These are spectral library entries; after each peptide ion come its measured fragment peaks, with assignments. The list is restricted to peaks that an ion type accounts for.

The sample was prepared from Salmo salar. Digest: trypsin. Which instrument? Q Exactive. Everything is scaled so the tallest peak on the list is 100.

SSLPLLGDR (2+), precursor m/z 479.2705
175.119 27 y1
183.149 24 internal LP-CO
201.123 8 internal SL
211.143 17 internal LP
270.145 10 b3-H2O
290.144 2 y2
324.228 5 internal LPL
335.697 18 y6^2
347.167 14 y3
367.200 2 b4-H2O
443.223 5 y4-NH3
460.250 45 y4
496.277 3 internal PLLGD
573.335 26 y5
652.379 2 y6-H2O
653.361 5 y6-NH3
670.387 100 y6
783.464 5 y7
Reliability: 0.99